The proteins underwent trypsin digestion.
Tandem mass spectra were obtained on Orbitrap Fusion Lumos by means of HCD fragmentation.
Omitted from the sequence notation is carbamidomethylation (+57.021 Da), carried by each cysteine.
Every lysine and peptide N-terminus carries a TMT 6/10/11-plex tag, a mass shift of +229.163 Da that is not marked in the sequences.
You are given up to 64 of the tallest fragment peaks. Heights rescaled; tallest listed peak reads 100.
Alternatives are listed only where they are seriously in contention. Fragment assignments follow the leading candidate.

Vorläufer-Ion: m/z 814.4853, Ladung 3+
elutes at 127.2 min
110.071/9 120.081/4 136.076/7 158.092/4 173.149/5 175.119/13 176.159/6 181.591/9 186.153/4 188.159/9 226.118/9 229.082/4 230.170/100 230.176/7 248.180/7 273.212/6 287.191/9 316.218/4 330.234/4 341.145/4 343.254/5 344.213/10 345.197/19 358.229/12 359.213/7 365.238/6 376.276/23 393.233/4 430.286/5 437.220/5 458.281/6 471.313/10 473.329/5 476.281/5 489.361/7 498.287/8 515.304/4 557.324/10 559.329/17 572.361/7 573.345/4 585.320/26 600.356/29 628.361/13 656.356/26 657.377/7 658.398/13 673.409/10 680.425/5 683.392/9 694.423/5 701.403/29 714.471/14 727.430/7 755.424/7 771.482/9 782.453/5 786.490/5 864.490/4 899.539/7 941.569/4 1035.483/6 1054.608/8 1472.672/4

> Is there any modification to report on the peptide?
None to report.

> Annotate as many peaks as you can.
376.276 = y1 +K; 489.361 = y2 +L; 714.471 = y4 +PQ; 1054.608 = y7 +PEN; 345.197 = b1 +D; 458.281 = b2 +L; 559.329 = b3 +T; 658.398 = b4 +V; 771.482 = b5 +L; 899.539 = b6 +Q; 694.423 = b8(2+) +MK; 864.490 = b11(2+) +PEN; 430.286 = a2; 341.145 = int(PEN); 230.170 = intact tag

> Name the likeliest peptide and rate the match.
DLTVLQMKPENPQLK 99%

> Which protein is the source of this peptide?
Endoplasmic reticulum lectin (A0A480XYA7), residues 569 to 583 (other genes whose proteins hold it: 11).

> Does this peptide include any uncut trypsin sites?
No.

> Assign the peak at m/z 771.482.
The peak at m/z 771.482 comes from b5, that is, the first 5 residues (DLTVL), charge 1+.